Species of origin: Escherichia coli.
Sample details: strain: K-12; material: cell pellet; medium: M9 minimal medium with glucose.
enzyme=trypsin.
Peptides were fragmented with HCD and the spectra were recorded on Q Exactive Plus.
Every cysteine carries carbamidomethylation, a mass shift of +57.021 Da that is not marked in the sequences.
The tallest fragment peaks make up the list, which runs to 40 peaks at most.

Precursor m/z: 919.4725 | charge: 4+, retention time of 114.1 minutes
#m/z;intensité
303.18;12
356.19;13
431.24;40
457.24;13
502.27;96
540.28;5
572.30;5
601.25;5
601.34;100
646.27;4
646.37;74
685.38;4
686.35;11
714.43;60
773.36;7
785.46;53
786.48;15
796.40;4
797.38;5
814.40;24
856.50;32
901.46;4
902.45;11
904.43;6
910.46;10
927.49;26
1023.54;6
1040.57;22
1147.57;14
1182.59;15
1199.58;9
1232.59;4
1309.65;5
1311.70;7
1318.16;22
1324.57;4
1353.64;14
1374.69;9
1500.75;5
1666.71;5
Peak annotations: 601.34 -> y5; 502.27 -> y4; 714.43 -> y6; 785.46 -> y7; 431.24 -> y3; 856.50 -> y8; 927.49 -> b8; 814.40 -> b7; 1318.16 -> y25++; 1040.57 -> b9; 1182.59 -> y22++; 1353.64 -> b25++; 356.19 -> b3; 457.24 -> b4; 303.18 -> y2; 686.35 -> b6; 910.46 -> b8-NH3; 1374.69 -> y26++; 1311.70 -> b12; 1023.54 -> b9-NH3; 1500.75 -> y14; 797.38 -> b7-NH3; 1309.65 -> y25-NH3++; 540.28 -> b5-H2O; 796.40 -> b7-H2O
Proposed peptide: NQLTTQQLIN(deam)GVAGTDFMLKGETDELAALVAQQR
Conf.: moderate
Observed mass: 3673.861 Da